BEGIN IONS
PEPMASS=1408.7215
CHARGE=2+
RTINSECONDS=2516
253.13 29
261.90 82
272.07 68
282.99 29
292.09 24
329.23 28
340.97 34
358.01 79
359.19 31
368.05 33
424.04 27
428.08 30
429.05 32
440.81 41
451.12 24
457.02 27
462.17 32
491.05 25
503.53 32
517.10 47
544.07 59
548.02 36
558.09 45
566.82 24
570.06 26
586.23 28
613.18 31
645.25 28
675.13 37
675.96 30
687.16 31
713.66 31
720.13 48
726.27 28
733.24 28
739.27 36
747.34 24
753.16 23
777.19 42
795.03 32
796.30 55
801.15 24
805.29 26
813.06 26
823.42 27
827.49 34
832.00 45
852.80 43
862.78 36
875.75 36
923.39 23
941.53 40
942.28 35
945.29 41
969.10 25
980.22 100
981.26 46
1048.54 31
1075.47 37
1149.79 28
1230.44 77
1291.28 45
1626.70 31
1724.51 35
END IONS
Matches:
1. IFNMMSAQGIPTPVVALMDLESINPK | 90%
Mods: none | Formula: C125H206N30O37S3 | Calculated mass: 2815.4322 Da | Explained intensity: 23% | Backbone bonds with an ion: 9 of 25 | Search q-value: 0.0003 | Source protein: Pre-rRNA-processing protein TSR1 homolog (Tsr1, Q9VP47) | Protein positions: 180-205 | Residues whose order the peaks leave open: I1-A7, T12-V15, A16-L20, S22-I23, N24-K26
Annotated peaks: 358.01 [y(3)] | 558.09 [y(5)] | 687.16 [y(6)] | 777.19 [b(7)-H2O] | 795.03 [b(7)] | 862.78 [y(16)^2] | 923.39 [b(8)] | 980.22 [b(9)] | 981.26 [b(9) 13C] | 1230.44 [y(11)] | 1626.70 [y(15)]

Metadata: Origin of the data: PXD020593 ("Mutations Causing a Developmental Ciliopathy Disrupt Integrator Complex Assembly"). Species listed for the study: Drosophila melanogaster and Homo sapiens. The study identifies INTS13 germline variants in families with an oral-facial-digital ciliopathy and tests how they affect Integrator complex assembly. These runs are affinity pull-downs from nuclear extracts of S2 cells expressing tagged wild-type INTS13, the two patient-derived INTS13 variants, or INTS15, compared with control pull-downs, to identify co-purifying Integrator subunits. Nuclear extracts, anti-FLAG agarose immunoprecipitation, S-Trap digestion with trypsin; nanoLC-MS/MS on C18 PepMap column, Orbitrap Fusion, positive mode top-speed DDA with ion-trap CID MS/MS, label free. Experimental condition: strain: S2. Enzyme: trypsin. Tandem mass spectra were obtained on Orbitrap Fusion. Low-resolution MS/MS; allow 0.5 m/z on fragment masses.